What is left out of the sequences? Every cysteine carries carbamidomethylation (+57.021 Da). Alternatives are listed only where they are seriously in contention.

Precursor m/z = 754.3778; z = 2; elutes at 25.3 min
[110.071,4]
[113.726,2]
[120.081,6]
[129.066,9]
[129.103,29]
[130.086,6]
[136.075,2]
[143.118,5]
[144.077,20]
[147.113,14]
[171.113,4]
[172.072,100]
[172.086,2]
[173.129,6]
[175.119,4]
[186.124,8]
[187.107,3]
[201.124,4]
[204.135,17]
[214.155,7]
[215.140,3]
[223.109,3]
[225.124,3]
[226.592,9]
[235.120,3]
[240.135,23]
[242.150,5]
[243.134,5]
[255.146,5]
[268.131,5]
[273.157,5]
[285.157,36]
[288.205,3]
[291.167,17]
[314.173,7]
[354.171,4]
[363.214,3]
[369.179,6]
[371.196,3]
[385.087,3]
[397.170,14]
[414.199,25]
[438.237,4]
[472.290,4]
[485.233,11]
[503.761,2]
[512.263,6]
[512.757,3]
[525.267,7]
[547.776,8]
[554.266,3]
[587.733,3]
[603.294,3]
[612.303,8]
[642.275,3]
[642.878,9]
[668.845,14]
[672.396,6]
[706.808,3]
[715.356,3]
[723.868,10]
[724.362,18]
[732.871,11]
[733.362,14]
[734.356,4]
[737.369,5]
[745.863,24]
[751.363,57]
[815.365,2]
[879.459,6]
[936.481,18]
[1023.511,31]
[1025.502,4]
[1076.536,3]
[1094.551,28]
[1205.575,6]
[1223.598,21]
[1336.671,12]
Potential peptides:
- [Carbamyl]-QLEASGKPESFSGK (0.90)
Formula: C64H102N18O24
Monoisotopic mass: 1506.7314 Da
Matched intensity: 75%
Identified fragments:
- imm(F), 120.081
- y1-18, 129.103
- y1-17, 130.086
- a1, 144.077
- y1, 147.113
- b1, 172.072
- y2-18, 186.124
- y2-17, 187.107
- y2, 204.135
- int LE-28, 215.140
- int LE-18, 225.124
- int LE, 243.134
- b2-17, 268.131
- y3-18, 273.157
- b2, 285.157
- y3, 291.167
- int LEA, 314.173
- b3-17, 397.170
- b3, 414.199
- y4, 438.237
- b4, 485.233
- y10^2, 512.263
- y5, 525.267
- y11^2, 547.776
- b5-18, 554.266
- y12-18^2, 603.294
- y12^2, 612.303
- y13^2, 668.845
- y7-18, 733.362
- prec-17^2, 745.863
- y7, 751.363
- y8, 879.459
- y9, 936.481
- y10, 1023.511
- y11-18, 1076.536
- y11, 1094.551
- y12-18, 1205.575
- y12, 1223.598
- y13, 1336.671

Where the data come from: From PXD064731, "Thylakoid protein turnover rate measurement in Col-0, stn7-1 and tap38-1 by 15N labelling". Derived from Arabidopsis thaliana. Conditions of this sample: strain: Col-0; genotype: wild type; treatment: 15N metabolic labelling. Digest: trypsin. Measured on Orbitrap Exploris 240 (HCD).